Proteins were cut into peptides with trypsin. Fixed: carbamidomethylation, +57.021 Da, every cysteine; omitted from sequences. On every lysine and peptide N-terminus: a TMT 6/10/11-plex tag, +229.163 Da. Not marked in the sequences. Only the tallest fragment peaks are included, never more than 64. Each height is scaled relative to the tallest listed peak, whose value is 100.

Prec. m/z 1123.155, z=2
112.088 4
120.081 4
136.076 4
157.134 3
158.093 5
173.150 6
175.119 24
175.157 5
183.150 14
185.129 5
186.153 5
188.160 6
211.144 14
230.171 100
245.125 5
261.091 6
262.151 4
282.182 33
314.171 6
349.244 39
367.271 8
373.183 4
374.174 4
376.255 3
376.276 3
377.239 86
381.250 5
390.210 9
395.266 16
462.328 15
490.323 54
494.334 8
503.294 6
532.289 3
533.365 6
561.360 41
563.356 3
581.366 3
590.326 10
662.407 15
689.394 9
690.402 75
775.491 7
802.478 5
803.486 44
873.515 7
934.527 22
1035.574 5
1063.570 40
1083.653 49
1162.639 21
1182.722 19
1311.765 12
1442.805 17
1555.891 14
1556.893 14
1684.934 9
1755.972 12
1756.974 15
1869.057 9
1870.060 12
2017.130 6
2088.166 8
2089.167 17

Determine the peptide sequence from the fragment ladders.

The precursor has m/z 1123.155 and charge 2+, which gives a neutral mass of 2244.295 Da.

y ions: C-terminus first, starting mass water plus a proton (19.018):
y1 175.119: +156.101 = R
y2 262.151: +87.032 = S
y(n) 390.210: +128.059 = tentatively Q, or A + G, order unknown
y(n) 503.294: +113.084 = L/I
y(n) 590.326: +87.032 = S
y(n) 689.394: +99.068 = V
y(n) 802.478: +113.084 = L/I
y(n) 873.515: +71.037 = A
y(n) 1083.653: +210.138 = tentatively L/I + P, order unknown
y(n) 1182.722: +99.069 = V
y(n) 1311.765: +129.043 = E
y(n) 1442.805: +131.040 = M
y(n) 1555.891: +113.086 = L/I
y(n) 1684.934: +129.043 = E
y(n) 1755.972: +71.038 = A
y(n) 1869.057: +113.085 = L/I
Intact peptide (MH+) less the final y ion: 376.25 = F with the terminal +229.16

Series: b; read from: N-terminus; start: a proton (1.007):
b1 377.239: +376.232 = F with the terminal +229.16
b2 490.323: +113.084 = L/I
b3 561.360: +71.037 = A
b4 690.402: +129.042 = E
b5 803.486: +113.084 = L/I
b6 934.527: +131.041 = M
b7 1063.570: +129.043 = E
b8 1162.639: +99.069 = V
b(n) 1556.893: +394.254 = an unresolved gap

Combined: FLAELMEV[gap 210.138]ALVSL[gap 128.059]SR. These steps give only the mass of each gap. L = Leu or Ile.

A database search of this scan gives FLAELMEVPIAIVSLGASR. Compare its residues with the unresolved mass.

Gap 210.138 -> PI (210.137)
Gap 128.059 -> GA (128.059)
Its calculated mass is 2244.275 Da, and the precursor gives 2244.295.

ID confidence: strong, 90%
Ion assignments:
| m/z | ion |
|---|---|
| 112.088 | Imm-R-NH3 |
| 120.081 | Imm-F |
| 157.134 | internal LA-CO |
| 158.093 | y_1-NH3 |
| 175.119 | y_1 |
| 183.150 | internal PI-CO |
| 185.129 | internal LA |
| 211.144 | internal PI |
| 230.171 | whole tag |
| 245.125 | y_2-NH3 |
| 261.091 | internal ME |
| 262.151 | y_2 |
| 282.182 | internal PIA |
| 314.171 | internal LAE |
| 349.244 | a_1 |
| 373.183 | y_4-NH3 |
| 374.174 | internal ELM |
| 377.239 | b_1 |
| 381.250 | internal VPIA |
| 390.210 | y_4 |
| 395.266 | internal PIAI |
| 462.328 | a_2 |
| 490.323 | b_2 |
| 494.334 | internal PIAIV |
| 503.294 | y_5 |
| 533.365 | a_3 |
| 561.360 | b_3 |
| 581.366 | internal PIAIVS |
| 590.326 | y_6 |
| 662.407 | a_4 |
| 689.394 | y_7 |
| 690.402 | b_4 |
| 775.491 | a_5 |
| 802.478 | y_8 |
| 803.486 | b_5 |
| 873.515 | y_9 |
| 934.527 | b_6 |
| 1035.574 | a_7 |
| 1063.570 | b_7 |
| 1083.653 | y_11 |
| 1162.639 | b_8 |
| 1182.722 | y_12 |
| 1311.765 | y_13 |
| 1442.805 | y_14 |
| 1555.891 | y_15 |
| 1556.893 | b_12 |
| 1684.934 | y_16 |
| 1755.972 | y_17 |
| 1756.974 | y_17+i |
| 1869.057 | y_18 |
| 1870.060 | y_18+i |